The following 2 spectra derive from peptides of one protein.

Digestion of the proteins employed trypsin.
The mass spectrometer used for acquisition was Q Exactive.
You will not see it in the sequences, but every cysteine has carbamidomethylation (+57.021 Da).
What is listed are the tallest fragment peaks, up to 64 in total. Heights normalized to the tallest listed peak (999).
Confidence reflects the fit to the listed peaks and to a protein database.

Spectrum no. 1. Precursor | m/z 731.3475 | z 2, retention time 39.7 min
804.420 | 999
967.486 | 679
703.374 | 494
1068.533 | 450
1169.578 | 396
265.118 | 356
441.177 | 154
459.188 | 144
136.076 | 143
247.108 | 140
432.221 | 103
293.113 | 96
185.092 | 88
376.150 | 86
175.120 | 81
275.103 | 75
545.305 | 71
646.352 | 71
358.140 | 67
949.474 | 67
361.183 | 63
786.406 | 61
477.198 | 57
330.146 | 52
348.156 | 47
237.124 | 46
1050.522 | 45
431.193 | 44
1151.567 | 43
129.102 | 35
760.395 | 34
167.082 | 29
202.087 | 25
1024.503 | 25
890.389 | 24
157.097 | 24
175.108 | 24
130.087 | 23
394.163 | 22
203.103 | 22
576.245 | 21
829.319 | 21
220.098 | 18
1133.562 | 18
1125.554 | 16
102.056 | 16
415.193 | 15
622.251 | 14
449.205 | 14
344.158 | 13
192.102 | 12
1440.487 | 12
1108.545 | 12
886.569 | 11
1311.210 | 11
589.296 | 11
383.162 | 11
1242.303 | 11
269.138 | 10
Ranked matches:
1. EYTTYTGTLAGER	99%
Peak assignments: 102.056 [a1]; 136.076 [Y immonium]; 175.108 [int TT-CO]; 175.120 [y1]; 185.092 [int TT-H2O]; 203.103 [int TT]; 265.118 [a2]; 275.103 [b2-H2O]; 293.113 [b2]; 344.158 [y3-NH3]; 361.183 [y3]; 376.150 [b3-H2O]; 394.163 [b3]; 415.193 [y4-NH3]; 432.221 [y4]; 477.198 [b4-H2O]; 545.305 [y5]; 646.352 [y6]; 703.374 [y7]; 786.406 [y8-H2O]; 804.420 [y8]; 949.474 [y9-H2O]; 967.486 [y9]; 1050.522 [y10-H2O]; 1068.533 [y10]; 1151.567 [y11-H2O]; 1169.578 [y11]

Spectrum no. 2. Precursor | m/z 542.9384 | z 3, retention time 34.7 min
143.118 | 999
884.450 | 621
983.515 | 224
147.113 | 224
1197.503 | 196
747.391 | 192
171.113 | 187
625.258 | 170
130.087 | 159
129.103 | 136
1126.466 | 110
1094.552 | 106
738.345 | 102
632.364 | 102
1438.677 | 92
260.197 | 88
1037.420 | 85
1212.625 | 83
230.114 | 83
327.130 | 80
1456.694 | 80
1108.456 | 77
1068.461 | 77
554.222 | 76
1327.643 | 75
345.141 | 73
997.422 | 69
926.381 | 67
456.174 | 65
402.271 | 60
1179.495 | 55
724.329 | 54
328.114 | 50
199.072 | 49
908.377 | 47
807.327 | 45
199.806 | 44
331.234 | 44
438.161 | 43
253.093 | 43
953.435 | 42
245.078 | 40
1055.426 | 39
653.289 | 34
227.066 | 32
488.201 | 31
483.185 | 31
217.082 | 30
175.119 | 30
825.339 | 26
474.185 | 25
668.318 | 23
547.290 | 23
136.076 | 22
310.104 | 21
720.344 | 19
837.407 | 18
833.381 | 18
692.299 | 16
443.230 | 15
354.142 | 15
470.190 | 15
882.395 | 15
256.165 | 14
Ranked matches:
1. GLEDTQVHDTEAAIK	99%
Peak assignments: 129.103 [y1-H2O]; 130.087 [y1-NH3]; 143.118 [a2]; 147.113 [y1]; 171.113 [b2]; 199.072 [int DT-H2O]; 217.082 [int DT]; 227.066 [int ED-H2O]; 230.114 [int TQ]; 245.078 [int ED]; 253.093 [int HD]; 256.165 [int AAI]; 260.197 [y2]; 327.130 [int DTQ-H2O]; 331.234 [y3]; 345.141 [int DTQ]; 354.142 [int HDT]; 402.271 [y4]; 474.185 [int EDTQ]; 483.185 [int HDTE]; 547.290 [y10-H2O 2+]; 632.364 [y6]; 720.344 [y13-NH3 2+]; 747.391 [y7]; 884.450 [y8]; 983.515 [y9]; 1094.552 [y10-NH3]; 1212.625 [y11]; 1327.643 [y12]; 1438.677 [y13-H2O]; 1456.694 [y13]

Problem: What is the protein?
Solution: Uridine phosphorylase (udp, A0A0B7GXK4, Treponema phagedenis).

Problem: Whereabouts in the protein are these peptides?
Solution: EYTTYTGTLAGER (52-64), GLEDTQVHDTEAAIK (229-243).

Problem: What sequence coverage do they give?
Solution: 11% coverage, from 28 of 259 residues.